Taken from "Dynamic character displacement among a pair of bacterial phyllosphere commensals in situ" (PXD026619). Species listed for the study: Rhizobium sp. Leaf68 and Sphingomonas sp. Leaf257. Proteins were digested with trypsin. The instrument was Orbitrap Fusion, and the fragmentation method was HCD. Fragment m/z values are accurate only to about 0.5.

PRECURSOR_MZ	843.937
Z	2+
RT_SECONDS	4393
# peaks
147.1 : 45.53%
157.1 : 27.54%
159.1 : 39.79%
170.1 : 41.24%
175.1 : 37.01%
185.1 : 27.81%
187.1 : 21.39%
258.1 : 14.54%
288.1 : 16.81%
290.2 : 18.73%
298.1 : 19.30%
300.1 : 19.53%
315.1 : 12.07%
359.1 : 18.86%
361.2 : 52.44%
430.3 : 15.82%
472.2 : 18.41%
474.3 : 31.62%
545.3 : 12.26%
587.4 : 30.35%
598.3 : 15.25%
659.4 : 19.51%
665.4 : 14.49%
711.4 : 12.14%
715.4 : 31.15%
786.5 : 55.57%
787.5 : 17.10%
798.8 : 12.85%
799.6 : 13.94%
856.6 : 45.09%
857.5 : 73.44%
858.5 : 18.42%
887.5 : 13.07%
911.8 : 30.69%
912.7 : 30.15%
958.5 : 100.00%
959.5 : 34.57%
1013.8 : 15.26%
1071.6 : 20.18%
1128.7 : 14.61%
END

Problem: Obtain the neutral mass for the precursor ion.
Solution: The expression (m/z − 1.00728) × 2 evaluates to 1685.859 Da.

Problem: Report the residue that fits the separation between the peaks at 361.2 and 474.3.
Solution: The gap amounts to 113.1; the matching residue is leucine or isoleucine (L/I) at residue mass 113.1.

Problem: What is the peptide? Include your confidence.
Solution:
1) LADGDSGLTAAQLLADR (confidence 99%)

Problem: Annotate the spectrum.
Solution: 175.1 y1; 290.2 y2; 361.2 y3; 474.3 y4; 587.4 y5; 715.4 y6; 786.5 y7; 857.5 y8; 958.5 y9; 1071.6 y10; 1128.7 y11; 185.1 b2; 300.1 b3; 472.2 b5; 598.3 b7-H2O; 711.4 b8-H2O; 157.1 a2 or y1-H2O; 858.5 y8+i; 959.5 y9+i

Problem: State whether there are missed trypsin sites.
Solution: No missed cleavages.

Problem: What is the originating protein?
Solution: Response regulator (N4G62_05405, A0ABU5LNF0, Sphingomonas sanguinis), residues 80 to 96; number of other genes with the same peptide: 2.

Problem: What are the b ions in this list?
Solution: b2, b3 and b5.

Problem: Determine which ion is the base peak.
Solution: m/z 958.5 is y9: the last 9 residues (TAAQLLADR), charge 1+.